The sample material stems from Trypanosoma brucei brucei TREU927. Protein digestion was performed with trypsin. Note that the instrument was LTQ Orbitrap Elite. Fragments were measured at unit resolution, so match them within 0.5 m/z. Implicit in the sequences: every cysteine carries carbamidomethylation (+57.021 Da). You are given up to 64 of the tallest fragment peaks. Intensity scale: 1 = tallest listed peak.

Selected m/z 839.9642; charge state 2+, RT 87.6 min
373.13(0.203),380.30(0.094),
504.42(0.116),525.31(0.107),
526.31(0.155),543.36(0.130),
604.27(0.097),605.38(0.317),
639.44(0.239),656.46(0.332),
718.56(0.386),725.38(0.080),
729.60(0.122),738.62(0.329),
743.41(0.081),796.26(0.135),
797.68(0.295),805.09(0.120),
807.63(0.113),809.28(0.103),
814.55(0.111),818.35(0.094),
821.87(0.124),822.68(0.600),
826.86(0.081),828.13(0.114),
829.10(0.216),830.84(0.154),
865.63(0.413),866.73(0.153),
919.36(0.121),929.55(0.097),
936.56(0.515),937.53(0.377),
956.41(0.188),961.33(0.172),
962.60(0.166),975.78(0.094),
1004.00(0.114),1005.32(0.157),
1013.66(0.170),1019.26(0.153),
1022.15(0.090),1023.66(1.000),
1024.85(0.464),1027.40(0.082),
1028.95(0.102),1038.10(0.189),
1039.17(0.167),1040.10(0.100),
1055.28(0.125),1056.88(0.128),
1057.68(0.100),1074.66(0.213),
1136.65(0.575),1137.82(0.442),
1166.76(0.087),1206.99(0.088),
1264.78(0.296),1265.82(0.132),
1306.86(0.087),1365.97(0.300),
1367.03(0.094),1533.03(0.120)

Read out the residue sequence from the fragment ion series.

The precursor is at m/z 839.9642, its charge is 2+, and its neutral mass is 1677.914 Da.

y fragments, read from the C-terminus, starting with one water and one proton (19.018):
y? 373.13: +354.11 = residues not identified by this step
y? 504.42: +131.29 = M
y? 605.38: +100.96 = T
y? 718.56: +113.18 = L/I
y? 865.63: +147.07 = F
y? 936.56: +70.93 = A
y? 1023.66: +87.10 = S
y? 1136.65: +112.99 = L/I
y? 1264.78: +128.13 = K/Q
y? 1365.97: +101.19 = T
Beyond the last y ion, up to the whole peptide (MH+): 312.95 = residues not identified by this step

b ions: N-terminus first, starting mass one proton (1.007):
b? 543.36: +542.35 = residues not identified by this step
b? 656.46: +113.10 = L/I
b? 743.41: +86.95 = S
b? 814.55: +71.14 = A
b? 961.33: +146.78 = F
b? 1074.66: +113.33 = L/I
b? 1306.86: +232.20 = maybe M + T; order not shown
b? 1533.03: +226.17 = maybe E + P, or L/I + L/I; order not shown
The last b ion falls 127.88 short of MH+ minus water, which corresponds to K/Q

Reading, N- to C-terminus: [312.95]T(K/Q)LSAFLTM[226.17](K/Q) (unresolved stretches are given as masses). Any L could be I.

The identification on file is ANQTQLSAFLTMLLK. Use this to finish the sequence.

Gap 312.95 -> ANQ (313.139)
Gap 226.17 -> LL (226.168)
The whole peptide comes to 1677.912 Da, against 1677.914 measured.

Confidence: 99%
Explained peaks: [(373.13, "y3"), (504.42, "y4"), (525.31, "b5-H2O"), (526.31, "b5-NH3"), (543.36, "b5"), (605.38, "y5"), (639.44, "b6-NH3"), (656.46, "b6"), (718.56, "y6"), (725.38, "b7-H2O"), (738.62, "y13-H2O²⁺"), (743.41, "b7"), (814.55, "b8"), (830.84, "precursor-H2O²⁺"), (865.63, "y7"), (866.73, "y7+i"), (936.56, "y8"), (937.53, "y8+i"), (961.33, "b9"), (1023.66, "y9"), (1024.85, "y9+i"), (1074.66, "b10"), (1136.65, "y10"), (1137.82, "y10+i"), (1264.78, "y11"), (1265.82, "y11+i"), (1306.86, "b12"), (1365.97, "y12"), (1367.03, "y12+i"), (1533.03, "b14")]